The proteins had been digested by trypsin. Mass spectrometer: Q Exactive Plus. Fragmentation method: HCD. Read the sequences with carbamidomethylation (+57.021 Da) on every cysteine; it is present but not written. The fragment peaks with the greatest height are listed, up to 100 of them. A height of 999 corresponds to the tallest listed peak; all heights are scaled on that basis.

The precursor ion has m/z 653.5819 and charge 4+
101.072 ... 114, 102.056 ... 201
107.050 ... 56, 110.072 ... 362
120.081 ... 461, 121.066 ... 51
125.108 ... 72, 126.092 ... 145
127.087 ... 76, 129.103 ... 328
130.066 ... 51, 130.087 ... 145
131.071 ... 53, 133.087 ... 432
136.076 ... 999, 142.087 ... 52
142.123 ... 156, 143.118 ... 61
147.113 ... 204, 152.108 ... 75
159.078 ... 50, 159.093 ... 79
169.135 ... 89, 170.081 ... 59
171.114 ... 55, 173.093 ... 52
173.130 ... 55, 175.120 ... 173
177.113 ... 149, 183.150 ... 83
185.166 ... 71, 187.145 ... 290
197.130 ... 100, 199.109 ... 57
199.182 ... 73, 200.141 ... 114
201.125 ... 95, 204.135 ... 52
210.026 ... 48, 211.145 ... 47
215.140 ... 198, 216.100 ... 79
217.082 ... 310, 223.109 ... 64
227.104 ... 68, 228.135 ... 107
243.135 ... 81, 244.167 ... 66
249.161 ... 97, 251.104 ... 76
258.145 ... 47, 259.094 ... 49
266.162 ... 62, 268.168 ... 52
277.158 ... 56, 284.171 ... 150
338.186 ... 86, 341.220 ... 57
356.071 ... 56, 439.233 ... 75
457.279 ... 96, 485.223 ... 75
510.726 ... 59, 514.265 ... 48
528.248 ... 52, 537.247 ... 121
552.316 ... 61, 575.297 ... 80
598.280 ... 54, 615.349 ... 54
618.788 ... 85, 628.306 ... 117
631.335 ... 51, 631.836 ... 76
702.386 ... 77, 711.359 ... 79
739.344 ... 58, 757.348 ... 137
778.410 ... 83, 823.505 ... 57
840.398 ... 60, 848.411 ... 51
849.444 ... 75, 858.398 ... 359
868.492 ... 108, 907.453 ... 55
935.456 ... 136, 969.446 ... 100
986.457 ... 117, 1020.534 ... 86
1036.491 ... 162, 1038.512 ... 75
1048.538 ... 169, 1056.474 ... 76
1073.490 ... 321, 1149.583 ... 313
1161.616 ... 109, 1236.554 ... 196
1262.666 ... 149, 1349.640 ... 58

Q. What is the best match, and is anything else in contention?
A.
#1 LTSLHPEIEELLYSQTENTEHK (confident)

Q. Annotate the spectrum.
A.
imm. Y	136.076
imm. H	110.072
y7	858.398
y1-H2O	129.103
y9	1073.490
b10	1149.583
a2	187.145
y1	147.113
imm. E	102.056
b2	215.140
y10	1236.554
y2	284.171
b11	1262.666
y1-NH3	130.087
y6	757.348
y9 2+	537.247
y5	628.306
y8	986.457
imm. Q	101.072
b2-H2O	197.130
internal LY-CO	249.161
internal SL	201.125
b9	1020.534
internal SLH	338.186
b7	778.410
internal EI	243.135
b10 2+	575.297
internal SQ	216.100
internal PEIEEL	711.359
internal YS	251.104
b11 2+	631.836
y8-NH3 2+	485.223
internal TSLH	439.233
internal PE	227.104
internal YS-CO	223.109
y2-H2O	266.162
b5	552.316
y6-H2O	739.344
y11	1349.640
internal PE-CO	199.109
internal LY	277.158
internal SL-CO	173.130
internal PEIEE	598.280
y9-H2O 2+	528.248
internal EE	259.094
y4	514.265